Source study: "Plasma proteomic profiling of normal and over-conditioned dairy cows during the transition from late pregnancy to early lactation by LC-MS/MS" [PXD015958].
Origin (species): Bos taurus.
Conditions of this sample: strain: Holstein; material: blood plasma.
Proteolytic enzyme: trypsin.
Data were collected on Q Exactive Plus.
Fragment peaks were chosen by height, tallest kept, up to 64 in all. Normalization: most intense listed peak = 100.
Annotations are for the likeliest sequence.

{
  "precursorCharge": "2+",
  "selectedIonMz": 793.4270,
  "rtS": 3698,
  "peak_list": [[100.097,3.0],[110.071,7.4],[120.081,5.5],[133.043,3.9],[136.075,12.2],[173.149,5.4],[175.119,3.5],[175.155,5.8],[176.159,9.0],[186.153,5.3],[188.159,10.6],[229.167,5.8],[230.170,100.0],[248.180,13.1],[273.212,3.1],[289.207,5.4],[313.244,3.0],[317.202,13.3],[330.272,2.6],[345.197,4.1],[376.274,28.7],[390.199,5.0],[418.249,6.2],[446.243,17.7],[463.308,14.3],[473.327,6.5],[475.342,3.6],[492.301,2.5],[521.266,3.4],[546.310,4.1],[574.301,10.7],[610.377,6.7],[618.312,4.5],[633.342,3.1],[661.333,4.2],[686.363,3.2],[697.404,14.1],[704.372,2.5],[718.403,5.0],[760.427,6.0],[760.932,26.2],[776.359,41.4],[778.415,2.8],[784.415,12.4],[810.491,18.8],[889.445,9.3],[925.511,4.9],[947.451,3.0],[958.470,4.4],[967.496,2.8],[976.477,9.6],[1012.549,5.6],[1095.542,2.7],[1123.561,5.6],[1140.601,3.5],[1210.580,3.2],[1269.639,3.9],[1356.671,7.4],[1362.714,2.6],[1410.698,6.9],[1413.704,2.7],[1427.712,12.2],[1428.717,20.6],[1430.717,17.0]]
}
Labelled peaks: 376.274 [y1 +K(tmt)], 463.308 [y2 +S], 610.377 [y3 +F], 697.404 [y4 +S], 810.491 [y5 +L], 925.511 [y6 +D], 1012.549 [y7 +S], 1140.601 [y8 +Q], 1269.639 [y9 +E], 317.202 [b1 +(tmt)-S], 446.243 [b2 +E], 574.301 [b3 +Q], 661.333 [b4 +S], 776.359 [b5 +D], 889.445 [b6 +L], 976.477 [b7 +S], 1210.580 [b9 +FS], 958.470 [b7-H2O], 289.207 [a1], 418.249 [a2], 546.310 [a3], 633.342 [a4], 784.415 [p-H2O²⁺], 120.081 [Imm-F], 230.170 [whole tag]
Best candidate: (tmt)-SEQSDLSFSK(tmt) (very high, 99%)
PTMs: a TMT 6/10/11-plex tag on the N-terminus and a TMT 6/10/11-plex tag on K10 | Precursor mass error: -0.4 ppm | Share of listed intensity explained: 58% | Bond coverage: 9 of 9 | Measured neutral mass: 1584.839 Da | Residues whose order the peaks leave open: none